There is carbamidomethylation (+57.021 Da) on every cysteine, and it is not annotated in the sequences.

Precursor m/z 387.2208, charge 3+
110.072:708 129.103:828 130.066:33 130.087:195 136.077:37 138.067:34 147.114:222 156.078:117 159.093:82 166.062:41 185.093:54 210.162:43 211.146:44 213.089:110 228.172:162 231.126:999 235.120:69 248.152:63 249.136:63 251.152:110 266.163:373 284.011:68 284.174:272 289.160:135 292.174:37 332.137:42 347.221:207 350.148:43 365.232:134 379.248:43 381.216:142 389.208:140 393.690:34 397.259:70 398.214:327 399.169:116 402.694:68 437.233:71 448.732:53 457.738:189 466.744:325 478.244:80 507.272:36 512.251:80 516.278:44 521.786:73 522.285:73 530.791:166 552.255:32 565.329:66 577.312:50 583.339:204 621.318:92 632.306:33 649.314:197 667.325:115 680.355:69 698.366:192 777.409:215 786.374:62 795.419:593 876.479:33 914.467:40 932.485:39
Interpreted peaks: y1+ +K 147.11, y2+ +H 284.17, y3+ +L 397.26, y4+ +W 583.34, y4++ 292.17, y5+ +D 698.37, y6+ +P 795.42, y6++ 398.21, y7+ +H 932.49, y7++ 466.74, y8++ +K 530.79, b2+ +VK 228.17, b3+ +H 365.23, b5+ +PD 577.31, b5++ 289.16, b7+ +WL 876.48, b8++ +H 507.27, y1-H2O+ 129.10, y1-NH3+ 130.09, y2-H2O+ 266.16, y3-H2O+ 379.25, y4-H2O+ 565.33, y5-H2O+ 680.36, y6-H2O+ 777.41, y6-H2O++ 389.21, y7-H2O+ 914.47, y7-H2O++ 457.74, y8-H2O++ 521.79, b2-H2O+ 210.16, b2-NH3+ 211.15, b3-H2O+ 347.22, parent-H2O+++ 381.22, int(PD-CO) 185.09, int(PD) 213.09, int(HP) 235.12, int(LH) 251.15, int(HPD) 350.15, int(PDW) 399.17, int(WLH) 437.23, int(KHPD) 478.24, int(PDWL) 512.25, int(PDWLH) 649.31, imm. H 110.07, imm. W 159.09, y8-H2O++ 13C 522.29
First choice: VKHPDWLHK
Confidence in the match: 99%
Runners-up: nothing close
Elemental formula: C55H82N16O12
Calculated monoisotopic mass: 1158.6298 Da
Precursor error: +9.3 ppm
Cleavages seen: 8 of 8
Protein match: DNA polymerase epsilon catalytic subunit A (POLE, Q07864)
Position in protein: 1161-1169
Precursor neutral mass: 1158.641 Da

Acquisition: Sample source (organism): Homo sapiens. Proteins were digested with trypsin. The fragments were produced by HCD.